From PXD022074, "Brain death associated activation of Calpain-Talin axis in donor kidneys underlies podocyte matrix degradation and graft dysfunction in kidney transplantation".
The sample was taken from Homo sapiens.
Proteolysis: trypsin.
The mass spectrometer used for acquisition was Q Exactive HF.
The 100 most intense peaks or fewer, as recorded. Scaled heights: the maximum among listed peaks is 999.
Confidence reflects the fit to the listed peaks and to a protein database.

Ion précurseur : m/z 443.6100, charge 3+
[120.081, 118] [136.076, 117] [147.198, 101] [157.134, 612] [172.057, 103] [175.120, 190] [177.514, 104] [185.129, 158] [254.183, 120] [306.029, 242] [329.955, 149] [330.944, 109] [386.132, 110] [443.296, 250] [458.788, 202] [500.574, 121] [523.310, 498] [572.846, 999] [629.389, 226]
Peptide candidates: {"ALVEYVRPLLR": "90%"}
Formula: C62H105N17O15 | Error: +7.9 ppm | Matched intensity: 66% | Species: Homo sapiens | Precursor neutral mass: 1327.808 Da | Order not shown by the fragments: Y5-L10
Peaks accounted for:
572.846 → y(9)++
157.134 → a(2)+
523.310 → y(8)++
629.389 → y(10)++
458.788 → y(7)++
175.120 → y(1)+
185.129 → b(2)+
136.076 → immonium Y